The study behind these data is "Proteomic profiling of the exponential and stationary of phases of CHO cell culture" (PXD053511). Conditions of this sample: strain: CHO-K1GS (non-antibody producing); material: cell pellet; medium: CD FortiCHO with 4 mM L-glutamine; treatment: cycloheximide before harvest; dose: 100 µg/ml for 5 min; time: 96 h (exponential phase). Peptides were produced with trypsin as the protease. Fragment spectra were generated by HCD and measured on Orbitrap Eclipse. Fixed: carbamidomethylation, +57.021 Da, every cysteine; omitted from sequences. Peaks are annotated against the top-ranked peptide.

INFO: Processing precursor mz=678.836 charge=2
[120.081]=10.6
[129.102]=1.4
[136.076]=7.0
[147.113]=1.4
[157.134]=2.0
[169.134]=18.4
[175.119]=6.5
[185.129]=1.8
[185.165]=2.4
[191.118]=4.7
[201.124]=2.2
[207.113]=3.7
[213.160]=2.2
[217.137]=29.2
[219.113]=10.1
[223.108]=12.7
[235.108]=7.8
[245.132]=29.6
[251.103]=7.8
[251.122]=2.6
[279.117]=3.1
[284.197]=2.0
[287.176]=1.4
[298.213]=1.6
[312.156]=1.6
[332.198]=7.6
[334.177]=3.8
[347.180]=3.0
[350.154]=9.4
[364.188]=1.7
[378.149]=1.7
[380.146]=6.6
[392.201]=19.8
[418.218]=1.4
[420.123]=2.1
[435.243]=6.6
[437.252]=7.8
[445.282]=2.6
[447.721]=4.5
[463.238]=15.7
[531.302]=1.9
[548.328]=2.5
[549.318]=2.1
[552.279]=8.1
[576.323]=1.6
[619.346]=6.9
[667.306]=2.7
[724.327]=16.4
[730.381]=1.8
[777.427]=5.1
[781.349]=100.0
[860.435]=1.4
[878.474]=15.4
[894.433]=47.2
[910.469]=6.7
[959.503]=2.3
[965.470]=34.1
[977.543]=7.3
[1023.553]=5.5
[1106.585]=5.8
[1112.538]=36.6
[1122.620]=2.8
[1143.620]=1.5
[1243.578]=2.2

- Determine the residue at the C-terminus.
  R, that is, arginine.

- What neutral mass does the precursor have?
  That works out to 1355.657 Da: (m/z − 1.00728) × 2.

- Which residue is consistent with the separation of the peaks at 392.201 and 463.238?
  Subtraction gives 71.037, which matches the residue mass of alanine (A) (71.037).

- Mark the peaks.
  Imm-F at 120.08 | Imm-Y at 136.08 | AI-CO internal at 157.13 | y1 at 175.12 | AI internal at 185.13 | FA-CO internal at 191.12 | a2 at 217.14 | FA internal at 219.11 | b2 at 245.13 | MF-CO internal at 251.12 | MF internal at 279.12 | FAI internal at 332.20 | MFA internal at 350.15 | b3 at 392.20 | a4 at 435.24 | y3 at 437.25 | y8 2+ at 447.72 | b4 at 463.24 | a5 at 548.33 | y4 at 552.28 | b5 at 576.32 | y5 at 667.31 | y6 at 724.33 | y7 at 781.35 | y8 at 894.43 | y9 at 965.47 | y10 at 1112.54 | y11 at 1243.58

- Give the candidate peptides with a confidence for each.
  1. LMFAIGGDDYVR (99%)
Likely co-fragmented peptide: YAVLYQPLFDK [z=2] - y1 at 147.11 | b2 at 235.11 | b3 at 334.18 | y5 at 619.35 | y7 at 910.47 | y8 at 1023.55 | y9 at 1122.62